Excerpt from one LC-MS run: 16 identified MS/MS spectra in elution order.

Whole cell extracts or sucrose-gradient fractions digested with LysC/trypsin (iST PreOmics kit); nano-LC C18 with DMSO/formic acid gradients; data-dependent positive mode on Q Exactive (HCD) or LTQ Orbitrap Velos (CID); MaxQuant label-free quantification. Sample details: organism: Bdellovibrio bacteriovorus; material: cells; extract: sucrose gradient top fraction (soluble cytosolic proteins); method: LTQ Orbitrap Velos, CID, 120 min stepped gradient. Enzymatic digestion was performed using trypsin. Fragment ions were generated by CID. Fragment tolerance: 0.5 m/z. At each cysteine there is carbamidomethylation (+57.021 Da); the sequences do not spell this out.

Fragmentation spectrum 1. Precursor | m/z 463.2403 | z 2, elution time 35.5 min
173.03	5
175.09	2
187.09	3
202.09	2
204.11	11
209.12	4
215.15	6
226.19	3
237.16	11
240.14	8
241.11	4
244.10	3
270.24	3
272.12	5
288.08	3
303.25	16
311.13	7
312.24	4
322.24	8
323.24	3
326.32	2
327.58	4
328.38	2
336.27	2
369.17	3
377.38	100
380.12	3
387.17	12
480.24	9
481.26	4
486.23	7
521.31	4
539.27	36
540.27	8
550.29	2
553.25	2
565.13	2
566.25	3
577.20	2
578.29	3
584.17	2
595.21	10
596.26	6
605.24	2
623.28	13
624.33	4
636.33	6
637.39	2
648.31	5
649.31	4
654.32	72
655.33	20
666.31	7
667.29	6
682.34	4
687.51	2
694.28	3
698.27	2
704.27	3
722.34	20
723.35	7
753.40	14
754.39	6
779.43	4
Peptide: GDVDVHVGK
How sure: 99%
Alternatives: -
Formula: C39H64N12O14
Precursor mass error: -0.5 ppm
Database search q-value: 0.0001
Fragment ions: y7++ (377.38), y6+ (654.32), y5+ (539.27), b7+ (722.34), y6+ isotope (655.33), y3+ (303.25), y7+ (753.40), b6+ (623.28), b4+ (387.17), y2+ (204.11), y5+ isotope (540.27), b7+ isotope (723.35), b5+ (486.23), y6-H2O+ (636.33), y7+ isotope (754.39), b3+ (272.12), b2+ (173.03), b6+ isotope (624.33), b8+ (779.43), y2-NH3+ (187.09), a3+ (244.10), b4-H2O+ (369.17), b7-H2O+ (704.27), b6-H2O+ (605.24)

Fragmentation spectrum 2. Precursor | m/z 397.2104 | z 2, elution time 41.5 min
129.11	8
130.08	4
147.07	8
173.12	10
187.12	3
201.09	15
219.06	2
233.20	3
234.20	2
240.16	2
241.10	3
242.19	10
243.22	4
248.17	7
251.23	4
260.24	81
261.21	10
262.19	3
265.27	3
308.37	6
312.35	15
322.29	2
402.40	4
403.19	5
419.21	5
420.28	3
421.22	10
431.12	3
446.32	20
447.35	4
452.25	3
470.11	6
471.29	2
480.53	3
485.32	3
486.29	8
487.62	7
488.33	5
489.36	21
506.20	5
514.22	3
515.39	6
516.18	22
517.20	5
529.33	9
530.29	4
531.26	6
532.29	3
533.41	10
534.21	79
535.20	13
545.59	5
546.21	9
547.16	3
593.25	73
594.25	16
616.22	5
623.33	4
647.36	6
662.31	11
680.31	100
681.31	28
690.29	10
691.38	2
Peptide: ISM[Oxidation]ADLK
How sure: 90%
Alternatives: SLSDMLK (10%)
More than one peptide fits the precursor and some of the fragments.
Formula: C33H60N8O12S
Precursor mass error: +1.4 ppm
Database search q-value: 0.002
Fragment ions (first sequence): y6+ (680.31), y2+ (260.24), b5+ (534.21), y5+ (593.25), y6+ isotope (681.31), b5-H2O+ (516.18), y4+ (446.32), y5+ isotope (594.25), b2+ (201.09), b5+ isotope (535.20), y6-H2O+ (662.31), a2+ (173.12), y2-H2O+ (242.19), y1-H2O+ (129.11), y1+ (147.07), b6+ (647.36), b5-H2O+ isotope (517.20), b4+ (419.21), y4+ isotope (447.35)

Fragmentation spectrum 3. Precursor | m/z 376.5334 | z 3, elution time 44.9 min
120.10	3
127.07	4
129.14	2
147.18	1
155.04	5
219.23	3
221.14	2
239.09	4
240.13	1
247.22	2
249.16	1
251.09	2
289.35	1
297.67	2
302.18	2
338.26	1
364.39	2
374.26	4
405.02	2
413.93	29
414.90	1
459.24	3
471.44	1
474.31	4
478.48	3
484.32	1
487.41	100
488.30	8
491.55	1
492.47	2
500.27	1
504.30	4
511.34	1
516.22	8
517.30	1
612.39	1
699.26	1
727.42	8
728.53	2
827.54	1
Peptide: GPFVDTHVQK
How sure: 99%
Alternatives: -
Formula: C51H78N14O15
Precursor mass error: +1.1 ppm
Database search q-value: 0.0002
Fragment ions: y8++ (487.41), y7++ (413.93), b5+ (516.22), y6+ (727.42), b2+ (155.04), y3+ (374.26), a2+ (127.07), imm. F (120.10), b3+ (302.18), y5-H2O++ (297.67), y6++ (364.39), y6+ isotope (728.53), b5+ isotope (517.30), y5+ (612.39)

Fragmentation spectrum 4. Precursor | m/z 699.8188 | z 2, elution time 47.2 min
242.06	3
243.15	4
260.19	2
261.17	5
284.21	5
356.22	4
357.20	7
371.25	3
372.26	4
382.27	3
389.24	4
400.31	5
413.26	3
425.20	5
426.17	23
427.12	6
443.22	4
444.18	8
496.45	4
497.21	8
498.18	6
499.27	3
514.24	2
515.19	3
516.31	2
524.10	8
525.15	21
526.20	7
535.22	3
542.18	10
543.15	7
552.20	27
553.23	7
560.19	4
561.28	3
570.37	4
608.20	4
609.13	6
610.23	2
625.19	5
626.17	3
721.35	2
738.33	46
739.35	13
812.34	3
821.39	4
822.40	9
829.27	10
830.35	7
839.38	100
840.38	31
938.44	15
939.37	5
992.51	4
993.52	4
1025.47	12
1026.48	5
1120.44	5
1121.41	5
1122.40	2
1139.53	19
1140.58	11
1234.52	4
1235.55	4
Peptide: QMNSVTGEYQNK
How sure: 99%
Alternatives: -
Formula: C57H91N17O22S
Precursor mass error: -1.1 ppm
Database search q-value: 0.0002
Fragment ions: y7+ (839.38), y6+ (738.33), y7+ isotope (840.38), y4+ (552.20), y10+ (1139.53), y8+ (938.44), y6+ isotope (739.35), y9+ (1025.47), y10+ isotope (1140.58), b8-H2O+ (829.27), b5-H2O+ (542.18), y7-NH3+ (822.40), b4-NH3+ (444.18), y4+ isotope (553.23), b3-NH3+ (357.20), y9+ isotope (1026.48), b10-NH3+ (1121.41), y8+ isotope (939.37), y2+ (261.17), b10-H2O+ (1120.44), b5+ (560.19), y3+ (389.24), y10++ (570.37), y7-H2O+ (821.39), b11-H2O+ (1234.52), b3-H2O+ (356.22), b4-H2O+ (443.22), y3-NH3+ (372.26), b2-H2O+ (242.06), y4-NH3+ (535.22), y3-H2O+ (371.25), b2+ (260.19), y6-NH3+ (721.35)

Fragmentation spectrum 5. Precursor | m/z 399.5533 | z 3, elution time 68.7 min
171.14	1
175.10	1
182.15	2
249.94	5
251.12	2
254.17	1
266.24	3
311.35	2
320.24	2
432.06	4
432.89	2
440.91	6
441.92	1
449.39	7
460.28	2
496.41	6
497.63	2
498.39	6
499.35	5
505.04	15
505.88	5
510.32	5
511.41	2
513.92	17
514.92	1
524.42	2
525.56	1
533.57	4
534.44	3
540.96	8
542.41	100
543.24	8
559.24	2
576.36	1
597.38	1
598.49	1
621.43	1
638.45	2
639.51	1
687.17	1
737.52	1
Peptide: LGECVQLLHK
How sure: 99%
Alternatives: -
Formula: C52H89N15O15S
Precursor mass error: -0.2 ppm
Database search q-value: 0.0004
Fragment ions: y9++ (542.41), y8++ (513.92), y8-H2O++ (505.04), y7++ (449.39), y4+ (510.32), y2-H2O+ (266.24), y4+ isotope (511.41)

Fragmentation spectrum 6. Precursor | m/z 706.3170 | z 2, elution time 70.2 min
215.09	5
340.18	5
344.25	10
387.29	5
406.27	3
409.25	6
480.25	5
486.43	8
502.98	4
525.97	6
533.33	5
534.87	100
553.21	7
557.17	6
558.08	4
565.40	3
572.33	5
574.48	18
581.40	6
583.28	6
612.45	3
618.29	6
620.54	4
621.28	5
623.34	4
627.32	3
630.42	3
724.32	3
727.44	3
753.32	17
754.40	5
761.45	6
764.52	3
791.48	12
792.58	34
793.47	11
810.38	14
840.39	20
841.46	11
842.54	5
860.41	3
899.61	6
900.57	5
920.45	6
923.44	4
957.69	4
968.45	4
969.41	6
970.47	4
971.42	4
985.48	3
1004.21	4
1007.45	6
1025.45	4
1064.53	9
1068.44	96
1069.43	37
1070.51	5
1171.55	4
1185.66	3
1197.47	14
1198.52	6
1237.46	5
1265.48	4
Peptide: DMTGSEQEM[Oxidation]IVR
How sure: 90%
Alternatives: TLEPMSAEM[Oxidation]MQK (5%)
More than one peptide fits the precursor and some of the fragments.
Formula: C55H94N16O23S2
Precursor mass error: +5.3 ppm
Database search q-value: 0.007
Fragment ions (first sequence): y10-H2O++ (574.48), y6+ (791.48), y9+ (1064.53), y7+ (920.45), b6+ (621.28), b11+ (1237.46), b9+ (1025.45), b8-H2O+ (860.41)

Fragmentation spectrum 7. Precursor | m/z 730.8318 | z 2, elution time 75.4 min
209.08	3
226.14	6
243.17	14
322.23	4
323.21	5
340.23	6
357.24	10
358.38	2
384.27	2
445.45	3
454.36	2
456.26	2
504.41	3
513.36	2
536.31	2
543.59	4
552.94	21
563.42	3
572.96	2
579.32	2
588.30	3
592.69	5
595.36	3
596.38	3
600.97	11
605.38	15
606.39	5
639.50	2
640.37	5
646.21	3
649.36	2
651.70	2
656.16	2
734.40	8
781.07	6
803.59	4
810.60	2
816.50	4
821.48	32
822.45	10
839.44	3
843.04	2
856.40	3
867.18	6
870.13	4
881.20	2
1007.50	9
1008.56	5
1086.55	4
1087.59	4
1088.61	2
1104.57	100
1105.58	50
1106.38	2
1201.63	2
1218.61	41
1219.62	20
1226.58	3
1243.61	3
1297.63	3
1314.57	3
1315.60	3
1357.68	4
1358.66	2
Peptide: NQNPWSECNLAK
How sure: 99%
Alternatives: -
Formula: C61H93N19O21S
Precursor mass error: -1.6 ppm
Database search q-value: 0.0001
Fragment ions: y9+ (1104.57), y9+ isotope (1105.58), y10+ (1218.61), y7+ (821.48), y9++ (552.94), y10+ isotope (1219.62), y5+ (605.38), b2+ (243.17), y10-H2O++ (600.97), y7+ isotope (822.45), b3+ (357.24), y8+ (1007.50), y6+ (734.40), b3-NH3+ (340.23), b2-NH3+ (226.14), b5+ (640.37), y8+ isotope (1008.56), y5+ isotope (606.39), y9-H2O+ (1086.55), b11-NH3+ (1297.63), b11+ (1314.57), y5-NH3+ (588.30), y4+ (445.45), b7+ (856.40), b10+ (1243.61), y8++ (504.41), b11+ isotope (1315.60), b7-NH3+ (839.44), b10-NH3+ (1226.58), b4+ (454.36), y10-NH3+ (1201.63), b3+ isotope (358.38)

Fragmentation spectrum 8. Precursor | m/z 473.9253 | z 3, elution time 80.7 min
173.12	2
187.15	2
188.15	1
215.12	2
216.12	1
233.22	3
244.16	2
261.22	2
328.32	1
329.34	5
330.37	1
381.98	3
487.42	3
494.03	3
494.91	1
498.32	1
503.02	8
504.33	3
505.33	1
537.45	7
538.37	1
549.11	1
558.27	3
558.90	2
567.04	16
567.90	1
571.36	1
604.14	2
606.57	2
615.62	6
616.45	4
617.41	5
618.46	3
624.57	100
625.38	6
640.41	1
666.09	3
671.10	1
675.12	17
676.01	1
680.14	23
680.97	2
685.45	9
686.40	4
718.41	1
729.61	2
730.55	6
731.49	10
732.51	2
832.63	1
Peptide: ATDQEIFQAIRK
How sure: 99%
Alternatives: -
Formula: C62H102N18O20
Precursor mass error: +1.6 ppm
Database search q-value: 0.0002
Fragment ions: y10++ (624.57), y11++ (675.12), y9++ (567.04), y6++ (381.98), y4+ (487.42), b2+ (173.12)

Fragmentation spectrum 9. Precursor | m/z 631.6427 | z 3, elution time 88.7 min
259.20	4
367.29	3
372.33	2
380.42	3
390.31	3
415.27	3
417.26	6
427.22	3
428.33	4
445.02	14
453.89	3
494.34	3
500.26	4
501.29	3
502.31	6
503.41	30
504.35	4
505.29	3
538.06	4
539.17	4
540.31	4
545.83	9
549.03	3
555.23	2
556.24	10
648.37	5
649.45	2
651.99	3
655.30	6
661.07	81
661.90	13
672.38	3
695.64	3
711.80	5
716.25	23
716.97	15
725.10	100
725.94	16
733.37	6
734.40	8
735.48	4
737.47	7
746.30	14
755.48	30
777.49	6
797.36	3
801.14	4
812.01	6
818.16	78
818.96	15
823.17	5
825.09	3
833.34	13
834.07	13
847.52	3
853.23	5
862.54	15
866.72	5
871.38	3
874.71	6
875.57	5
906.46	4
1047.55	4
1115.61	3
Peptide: SGNWQVTDVEEKPTFR
How sure: 99%
Alternatives: -
Formula: C83H125N23O28
Precursor mass error: -0.1 ppm
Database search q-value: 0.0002
Fragment ions: y12++ (725.10), y11++ (661.07), y13++ (818.16), y8++ (503.41), b7-H2O+ (755.48), y12-H2O++ or y12-NH3++ (716.25), b8++ or b4+ (445.02), b5-NH3+ (556.24), y13+++ (545.83), b6-NH3+ (655.30), y4-H2O+ (502.31), y5+ (648.37), y7+ (906.46), b3+ (259.20), b4-H2O+ (427.22), b6+ (672.38), y5+ isotope (649.45), b5-H2O+ (555.23)

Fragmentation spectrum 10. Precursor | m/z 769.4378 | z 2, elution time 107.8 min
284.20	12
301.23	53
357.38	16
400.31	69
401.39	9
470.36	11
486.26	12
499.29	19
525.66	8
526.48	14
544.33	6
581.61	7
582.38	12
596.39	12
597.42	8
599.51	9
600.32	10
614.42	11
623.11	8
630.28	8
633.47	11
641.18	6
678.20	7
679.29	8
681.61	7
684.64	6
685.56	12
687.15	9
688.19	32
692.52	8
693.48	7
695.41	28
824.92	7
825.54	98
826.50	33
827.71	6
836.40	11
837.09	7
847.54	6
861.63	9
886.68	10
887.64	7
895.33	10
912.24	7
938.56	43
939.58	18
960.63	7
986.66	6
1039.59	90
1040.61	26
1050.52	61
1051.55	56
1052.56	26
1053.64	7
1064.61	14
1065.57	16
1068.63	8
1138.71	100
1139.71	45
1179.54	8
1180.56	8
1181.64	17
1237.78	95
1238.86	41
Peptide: YHVVTLPEELPLK
How sure: 99%
Alternatives: -
Formula: C73H116N16O20
Precursor mass error: +3.8 ppm
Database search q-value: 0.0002
Fragment ions: y10+ (1138.71), y7+ (825.54), y11+ (1237.78), y9+ (1039.59), b3+ (400.31), b9-H2O+ (1050.52), b2+ (301.23), y10+ isotope (1139.71), y8+ (938.56), y11+ isotope (1238.86), y7+ isotope (826.50), y12++ (688.19), b6-H2O+ (695.41), y9+ isotope (1040.61), b4+ (499.29), b10+ (1181.64), y3+ (357.38), b5-H2O+ or y5-NH3+ (582.38), y4+ (470.36), b5+ (600.32), b3+ isotope (401.39), y5+ (599.51), b9+ (1068.63)

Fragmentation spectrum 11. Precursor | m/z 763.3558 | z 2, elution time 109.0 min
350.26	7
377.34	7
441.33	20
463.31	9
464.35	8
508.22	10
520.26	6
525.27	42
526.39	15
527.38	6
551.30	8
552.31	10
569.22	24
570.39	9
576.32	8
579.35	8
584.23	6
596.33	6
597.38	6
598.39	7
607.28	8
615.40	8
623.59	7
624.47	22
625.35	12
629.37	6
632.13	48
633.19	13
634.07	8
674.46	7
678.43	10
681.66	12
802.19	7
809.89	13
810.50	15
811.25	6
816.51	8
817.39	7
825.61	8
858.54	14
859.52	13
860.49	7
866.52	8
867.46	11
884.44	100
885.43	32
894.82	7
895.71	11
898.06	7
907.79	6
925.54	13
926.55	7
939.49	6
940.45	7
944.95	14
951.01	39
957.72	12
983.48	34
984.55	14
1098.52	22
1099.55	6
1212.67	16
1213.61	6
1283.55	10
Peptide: ELANDVEWQM[Oxidation]FK
How sure: 98%
Alternatives: -
Formula: C68H100N16O22S
Precursor mass error: +3.4 ppm
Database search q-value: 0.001
Fragment ions: y6+ (884.44), b5-H2O+ (525.27), y7+ (983.48), y6+ isotope (885.43), y4+ (569.22), b6-H2O+ (624.47), y8+ (1098.52), y3+ (441.33), y9+ (1212.67), y7+ isotope (984.55), b8+ (957.72), y6-NH3+ (867.46), y10+ (1283.55), y4-NH3+ (552.31), y4+ isotope (570.39), y4-H2O+ (551.30), y6-H2O+ (866.52), b8-NH3+ (940.45), b8-H2O+ (939.49), y9+ isotope (1213.61), y8+ isotope (1099.55)

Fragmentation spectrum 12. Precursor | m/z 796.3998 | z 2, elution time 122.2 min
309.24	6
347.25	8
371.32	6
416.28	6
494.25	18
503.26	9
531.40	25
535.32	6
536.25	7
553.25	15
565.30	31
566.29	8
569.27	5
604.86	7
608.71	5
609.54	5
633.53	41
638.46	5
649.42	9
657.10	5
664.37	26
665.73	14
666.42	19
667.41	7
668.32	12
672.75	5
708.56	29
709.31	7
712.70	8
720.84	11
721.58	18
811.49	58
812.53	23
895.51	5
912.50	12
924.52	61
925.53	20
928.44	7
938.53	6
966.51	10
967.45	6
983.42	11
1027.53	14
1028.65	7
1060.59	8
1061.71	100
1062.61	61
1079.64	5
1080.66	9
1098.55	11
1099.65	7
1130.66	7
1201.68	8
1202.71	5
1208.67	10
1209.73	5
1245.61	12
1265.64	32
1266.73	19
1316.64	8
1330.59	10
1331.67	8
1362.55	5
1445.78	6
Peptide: DPNGFHLFVAFAEK
How sure: 99%
Alternatives: -
Formula: C76H106N18O20
Precursor mass error: +1.2 ppm
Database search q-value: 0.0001
Fragment ions: y9+ (1061.71), y9+ isotope (1062.61), y8+ (924.52), y7+ (811.49), y11++ (633.53), y11+ (1265.64), y5+ (565.30), y6+ (664.37), y9++ or b5+ (531.40), y7+ isotope (812.53), y8+ isotope (925.53), y11+ isotope (1266.73), y4+ (494.25), b9+ (1027.53), b6+ (668.32), b11+ (1245.61), b10+ (1098.55), y10+ (1208.67), a5+ (503.26), y3+ (347.25), y5+ isotope (566.29), b12+ (1316.64), y10++ (604.86), b10+ isotope (1099.65), b8+ (928.44), b9+ isotope (1028.65), b3-H2O+ (309.24), b13+ (1445.78), y10+ isotope (1209.73)

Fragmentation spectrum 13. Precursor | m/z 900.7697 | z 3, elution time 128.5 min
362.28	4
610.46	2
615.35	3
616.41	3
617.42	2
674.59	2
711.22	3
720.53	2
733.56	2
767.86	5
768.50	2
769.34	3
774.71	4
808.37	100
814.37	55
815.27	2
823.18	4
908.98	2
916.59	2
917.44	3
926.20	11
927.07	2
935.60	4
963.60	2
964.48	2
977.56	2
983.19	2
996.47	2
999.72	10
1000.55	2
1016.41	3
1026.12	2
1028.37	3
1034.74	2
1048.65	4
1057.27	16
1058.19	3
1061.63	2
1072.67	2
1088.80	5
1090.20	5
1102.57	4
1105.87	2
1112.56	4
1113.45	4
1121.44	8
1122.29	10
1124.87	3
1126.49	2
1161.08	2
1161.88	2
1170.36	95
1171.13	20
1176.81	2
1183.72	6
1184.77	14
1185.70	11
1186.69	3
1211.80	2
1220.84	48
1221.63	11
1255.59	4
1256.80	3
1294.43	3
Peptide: IFTPEDFSTELNSFHGSAFSLEPK
How sure: 99%
Alternatives: -
Formula: C124H178N28O40
Precursor mass error: +4.4 ppm
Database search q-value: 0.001
Fragment ions: y22-H2O+++ (808.37), y21++ (1170.36), y22+++ (814.37), y22++ (1220.84), y19++ (1057.27), y17++ (926.20), y18++ (999.72), y20++ (1121.44), y9+ (935.60), b3+ (362.28), y23++ (1294.43), y10+ (1072.67)

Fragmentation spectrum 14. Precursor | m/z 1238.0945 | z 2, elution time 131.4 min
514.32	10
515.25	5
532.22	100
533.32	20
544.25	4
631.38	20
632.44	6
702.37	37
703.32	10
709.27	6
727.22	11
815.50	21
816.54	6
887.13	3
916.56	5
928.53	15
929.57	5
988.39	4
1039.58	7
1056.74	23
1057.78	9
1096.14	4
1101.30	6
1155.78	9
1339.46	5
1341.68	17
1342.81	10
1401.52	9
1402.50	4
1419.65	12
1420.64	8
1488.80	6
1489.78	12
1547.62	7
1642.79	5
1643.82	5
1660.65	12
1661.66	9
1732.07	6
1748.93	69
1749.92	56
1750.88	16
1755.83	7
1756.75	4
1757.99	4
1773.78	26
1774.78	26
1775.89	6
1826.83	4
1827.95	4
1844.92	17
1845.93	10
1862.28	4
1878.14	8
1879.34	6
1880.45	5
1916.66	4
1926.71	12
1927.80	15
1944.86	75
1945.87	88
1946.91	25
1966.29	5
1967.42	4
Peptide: TM[Oxidation]DFSEPYFDAVQLIAVPNSSK
How sure: 99%
Alternatives: -
Formula: C111H167N25O37S
Precursor mass error: +2.8 ppm
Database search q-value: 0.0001
Fragment ions: y5+ (532.22), y16+ (1748.93), y16+ isotope (1749.92), y7+ (702.37), b15+ (1773.78), b15+ isotope (1774.78), y10+ or y19++ (1056.74), y8+ (815.50), y6+ (631.38), y5+ isotope (533.32), b16+ (1844.92), y13+ (1341.68), y9+ (928.53), b14+ (1660.65), b12+ (1419.65), b6+ (727.22), y13+ isotope (1342.81), y5-H2O+ (514.32), y7+ isotope (703.32), b16+ isotope (1845.93), b14+ isotope (1661.66), b12-H2O+ (1401.52), y11+ (1155.78), y17+ (1878.14), b12+ isotope (1420.64), b15-H2O+ (1755.83), y10-NH3+ (1039.58), b13+ (1547.62), b6-H2O+ (709.27), y17+ isotope (1879.34), y14+ (1488.80), y6+ isotope (632.44), y8+ isotope (816.54), b14-H2O+ (1642.79), y9+ isotope (929.57), b12-H2O+ isotope (1402.50), b16-H2O+ (1826.83)

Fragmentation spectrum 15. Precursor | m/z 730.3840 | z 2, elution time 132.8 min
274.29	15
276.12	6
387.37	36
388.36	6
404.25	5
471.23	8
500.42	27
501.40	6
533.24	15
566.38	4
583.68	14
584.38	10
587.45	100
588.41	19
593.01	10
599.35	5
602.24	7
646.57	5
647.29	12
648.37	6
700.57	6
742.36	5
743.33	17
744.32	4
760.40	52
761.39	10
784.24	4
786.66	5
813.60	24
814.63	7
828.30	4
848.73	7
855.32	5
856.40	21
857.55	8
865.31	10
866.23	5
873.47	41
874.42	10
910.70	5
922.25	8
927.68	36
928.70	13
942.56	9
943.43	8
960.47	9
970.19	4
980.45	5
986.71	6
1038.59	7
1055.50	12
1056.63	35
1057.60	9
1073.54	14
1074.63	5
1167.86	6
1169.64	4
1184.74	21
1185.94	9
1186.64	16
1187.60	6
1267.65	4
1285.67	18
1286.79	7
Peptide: DCQENILSLLVR
How sure: 99%
Alternatives: -
Formula: C61H106N18O21S
Precursor mass error: +2.3 ppm
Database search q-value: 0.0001
Fragment ions: y5+ (587.45), b6+ (760.40), b7+ (873.47), y8+ (927.68), y3+ (387.37), y9+ (1056.63), y4+ (500.42), y7+ (813.60), b7-NH3+ (856.40), y10+ (1184.74), y5+ isotope (588.41), b11+ (1285.67), b6-NH3+ (743.33), b10+ (1186.64), b4+ (533.24), y2+ (274.29), b9+ (1073.54), y8+ isotope (928.70), b9-H2O+ (1055.50), b5+ (647.29), y10++ (593.01), b6+ isotope (761.39), b7+ isotope (874.42), y9+ isotope (1057.60), b8-H2O+ (942.56), b8+ (960.47), b7-NH3+ isotope (857.55), b11+ isotope (1286.79), y7+ isotope (814.63), b2+ (276.12), b10+ isotope (1187.60), y3+ isotope (388.36), y4+ isotope (501.40), y6+ (700.57), b5+ isotope (648.37), b6-H2O+ (742.36), b9+ isotope (1074.63), b3+ (404.25), y8-NH3+ (910.70), b10-NH3+ (1169.64), b11-H2O+ (1267.65), b6-NH3+ isotope (744.32)

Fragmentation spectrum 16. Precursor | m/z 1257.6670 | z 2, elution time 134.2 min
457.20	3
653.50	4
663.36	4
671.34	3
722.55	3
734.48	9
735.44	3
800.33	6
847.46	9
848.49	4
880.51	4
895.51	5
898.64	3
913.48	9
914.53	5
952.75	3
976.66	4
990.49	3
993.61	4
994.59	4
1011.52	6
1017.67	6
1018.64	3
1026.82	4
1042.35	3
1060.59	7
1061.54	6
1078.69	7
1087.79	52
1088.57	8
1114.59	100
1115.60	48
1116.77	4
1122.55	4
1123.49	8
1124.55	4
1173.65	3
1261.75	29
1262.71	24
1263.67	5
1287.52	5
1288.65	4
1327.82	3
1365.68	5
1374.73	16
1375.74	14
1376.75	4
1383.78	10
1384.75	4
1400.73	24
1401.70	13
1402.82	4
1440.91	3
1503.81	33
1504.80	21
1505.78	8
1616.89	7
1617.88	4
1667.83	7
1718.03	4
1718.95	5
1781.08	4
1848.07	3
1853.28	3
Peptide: NIIPTEETIEIFPGLLASTNEGR
How sure: 99%
Alternatives: -
Formula: C111H180N28O38
Precursor mass error: +7.2 ppm
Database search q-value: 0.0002
Fragment ions: y11+ (1114.59), y20++ (1087.79), y11+ isotope (1115.60), y14+ (1503.81), y12+ (1261.75), b12+ (1400.73), y12+ isotope (1262.71), y14+ isotope (1504.80), y13+ (1374.73), y13+ isotope (1375.74), b12+ isotope (1401.70), b12-NH3+ (1383.78), y7+ (734.48), y8+ (847.46), b10-NH3+ (1123.49), y15+ (1616.89), b15+ (1667.83), y10+ (1017.67), b9+ (1011.52), y16+ isotope (1718.95), y6+ (663.36), b10-H2O+ (1122.55), b10-NH3+ isotope (1124.55), y8+ isotope (848.49), b9-H2O+ (993.61), b16+ (1781.08), b12-NH3+ isotope (1384.75), y16+ (1718.03), b8-H2O+ (880.51), y15+ isotope (1617.88), y4-H2O+ (457.20), y7+ isotope (735.44), y10+ isotope (1018.64)